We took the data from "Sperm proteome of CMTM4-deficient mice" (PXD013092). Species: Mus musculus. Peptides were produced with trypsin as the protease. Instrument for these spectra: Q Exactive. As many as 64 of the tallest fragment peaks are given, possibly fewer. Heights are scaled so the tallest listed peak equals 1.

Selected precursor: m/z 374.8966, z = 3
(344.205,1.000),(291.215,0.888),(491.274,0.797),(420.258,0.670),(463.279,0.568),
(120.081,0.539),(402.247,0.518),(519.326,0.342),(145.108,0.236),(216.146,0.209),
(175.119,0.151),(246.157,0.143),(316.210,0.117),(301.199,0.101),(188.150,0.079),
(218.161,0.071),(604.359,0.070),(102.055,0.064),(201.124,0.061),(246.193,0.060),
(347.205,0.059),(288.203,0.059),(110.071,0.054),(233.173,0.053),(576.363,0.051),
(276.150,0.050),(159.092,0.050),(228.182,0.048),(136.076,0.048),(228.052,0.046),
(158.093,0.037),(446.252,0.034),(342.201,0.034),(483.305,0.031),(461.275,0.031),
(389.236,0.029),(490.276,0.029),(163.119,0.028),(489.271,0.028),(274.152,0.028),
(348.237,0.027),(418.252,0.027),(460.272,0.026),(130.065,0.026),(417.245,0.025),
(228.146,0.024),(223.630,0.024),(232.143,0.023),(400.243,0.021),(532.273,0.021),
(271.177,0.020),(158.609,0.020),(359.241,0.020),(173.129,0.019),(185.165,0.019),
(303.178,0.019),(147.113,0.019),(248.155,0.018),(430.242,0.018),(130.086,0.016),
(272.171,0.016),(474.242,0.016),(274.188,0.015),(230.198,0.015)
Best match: [+144.1021]-AQFLVEK[+144.1021], probability 99%
Modified residues: an iTRAQ 4-plex tag on the N-terminus and an iTRAQ 4-plex tag on K7; Molecular formula: C47[13C]6H87N11[15N]2O13; Precursor error: -0.8 ppm; Taxon: Mus musculus; Precursor neutral mass: 1121.668 Da; Order taken from the database: none
Matched peaks:
imm(E)	102.055
imm(F)	120.081
intact tag	145.108
a1	188.150
b1	216.146
y1-NH3	274.188
y1	291.215
a2	316.210
int. LVE	342.201
b2	344.205
y2-H2O	402.247
y2	420.258
a3	463.279
b3-NH3	474.242
int. FLVE	489.271
b3	491.274
y3	519.326
a4	576.363
b4	604.359